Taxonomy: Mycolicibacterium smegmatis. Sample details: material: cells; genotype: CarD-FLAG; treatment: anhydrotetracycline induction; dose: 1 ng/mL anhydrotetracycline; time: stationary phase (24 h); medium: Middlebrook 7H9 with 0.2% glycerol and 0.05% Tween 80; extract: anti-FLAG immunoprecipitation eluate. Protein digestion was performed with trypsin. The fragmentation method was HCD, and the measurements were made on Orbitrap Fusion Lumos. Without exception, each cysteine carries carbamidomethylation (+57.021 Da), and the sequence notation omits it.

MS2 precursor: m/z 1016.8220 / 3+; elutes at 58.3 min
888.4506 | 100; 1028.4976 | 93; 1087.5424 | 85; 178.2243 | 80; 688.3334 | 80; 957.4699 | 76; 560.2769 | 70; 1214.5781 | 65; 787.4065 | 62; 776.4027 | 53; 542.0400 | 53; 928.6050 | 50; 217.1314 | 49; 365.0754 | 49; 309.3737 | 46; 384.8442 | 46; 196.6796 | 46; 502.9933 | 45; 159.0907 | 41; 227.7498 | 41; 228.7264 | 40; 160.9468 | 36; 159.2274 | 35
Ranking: {"TALERGDVDAWSGLDPFMAQTVQEQGAR": 0.90}
Precursor error: +1.1 ppm
Share of listed intensity explained: 50%
Bonds covered: 8 of 27
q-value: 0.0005
Organism: Mycolicibacterium smegmatis
Residues the ladder does not order: T1-D9, S12-M18, A19-Q20, E24-R28
Marked peaks:
| m/z | ion |
|---|---|
| 159.09 | immonium W |
| 560.28 | y5 |
| 688.33 | y6 |
| 787.41 | y7 |
| 888.45 | y8 |
| 957.47 | b9 |
| 1028.50 | b10 |
| 1087.54 | y10 |
| 1214.58 | b11 |